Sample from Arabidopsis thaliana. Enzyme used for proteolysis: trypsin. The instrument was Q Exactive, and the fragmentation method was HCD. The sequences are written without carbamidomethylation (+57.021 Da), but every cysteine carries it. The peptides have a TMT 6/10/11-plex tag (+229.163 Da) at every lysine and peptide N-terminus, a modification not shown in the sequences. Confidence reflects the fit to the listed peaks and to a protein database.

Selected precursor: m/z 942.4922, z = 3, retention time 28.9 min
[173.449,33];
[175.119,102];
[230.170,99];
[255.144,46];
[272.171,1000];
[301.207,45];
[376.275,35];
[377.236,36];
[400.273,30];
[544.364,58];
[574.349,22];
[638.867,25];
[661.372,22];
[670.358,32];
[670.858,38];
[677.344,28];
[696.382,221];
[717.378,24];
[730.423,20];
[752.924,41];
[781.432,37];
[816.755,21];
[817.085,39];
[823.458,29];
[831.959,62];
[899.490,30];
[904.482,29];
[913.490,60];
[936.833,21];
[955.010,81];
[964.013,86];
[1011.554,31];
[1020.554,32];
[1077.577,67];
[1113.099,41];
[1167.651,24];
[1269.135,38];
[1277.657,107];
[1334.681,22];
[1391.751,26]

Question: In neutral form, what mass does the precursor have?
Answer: The value is 2824.455 Da, the product of (m/z − 1.00728) and 3.

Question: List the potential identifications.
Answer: AVFNKEEDIGTYTINAVDDPR [firm, 99%]

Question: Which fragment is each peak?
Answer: 175.119 [y1], 230.170 [cleaved tag], 255.144 [y2-NH3], 272.171 [y2], 301.207 [b1], 400.273 [b2], 574.349 [b6 2+], 638.867 [b7 2+], 696.382 [b8 2+], 752.924 [b9 2+], 781.432 [b10 2+], 831.959 [b11 2+], 904.482 [b12-H2O 2+], 913.490 [b12 2+], 955.010 [b13-H2O 2+], 964.013 [b13 2+], 1011.554 [b14-H2O 2+], 1020.554 [b14 2+], 1077.577 [b15 2+], 1113.099 [b16 2+], 1269.135 [b19-NH3 2+], 1277.657 [b19 2+], 1391.751 [b8]

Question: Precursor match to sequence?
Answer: Since the calculated m/z is 942.4956, the error works out to -3.6 ppm.

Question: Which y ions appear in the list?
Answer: y1 and y2.

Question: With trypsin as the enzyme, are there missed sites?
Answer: 1 skipped, after K5.